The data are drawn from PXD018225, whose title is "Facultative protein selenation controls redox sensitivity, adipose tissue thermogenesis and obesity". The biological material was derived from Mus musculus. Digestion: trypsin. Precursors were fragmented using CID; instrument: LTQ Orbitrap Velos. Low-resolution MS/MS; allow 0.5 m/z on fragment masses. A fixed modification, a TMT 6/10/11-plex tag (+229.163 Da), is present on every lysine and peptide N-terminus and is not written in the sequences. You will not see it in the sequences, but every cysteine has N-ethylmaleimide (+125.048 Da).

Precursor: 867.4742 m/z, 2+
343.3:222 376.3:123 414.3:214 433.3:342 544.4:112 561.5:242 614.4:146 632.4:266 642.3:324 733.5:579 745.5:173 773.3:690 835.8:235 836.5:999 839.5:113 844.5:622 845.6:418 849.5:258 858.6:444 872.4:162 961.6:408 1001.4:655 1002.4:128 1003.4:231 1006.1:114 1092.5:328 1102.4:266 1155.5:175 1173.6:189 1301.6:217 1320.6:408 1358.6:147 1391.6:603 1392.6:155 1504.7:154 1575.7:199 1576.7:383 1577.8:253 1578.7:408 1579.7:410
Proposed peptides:
- LACMVETAQGK 99%
Mods: only the fixed ones | Molecular formula: C69[13C]8H130N16[15N]2O22S2 | Calculated mass: 1732.9258 Da | Precursor error: +4.7 ppm | Bond coverage: 10 of 10 | Observed mass: 1732.934 Da | Order not shown by the fragments: none
Fragment matches: 343.3 -> b_1, 376.3 -> y_1, 414.3 -> b_2, 433.3 -> y_2, 544.4 -> y_3-NH3, 561.5 -> y_3, 614.4 -> y_4-H2O or a_3, 632.4 -> y_4, 642.3 -> b_3, 733.5 -> y_5, 745.5 -> a_4, 773.3 -> b_4, 858.6 -> p-H2O 2+, 872.4 -> b_5, 961.6 -> y_7, 1001.4 -> b_6, 1002.4 -> b_6 isotope, 1092.5 -> y_8, 1102.4 -> b_7, 1155.5 -> b_8-H2O, 1173.6 -> b_8, 1301.6 -> b_9, 1320.6 -> y_9, 1358.6 -> b_10, 1391.6 -> y_10, 1392.6 -> y_10 isotope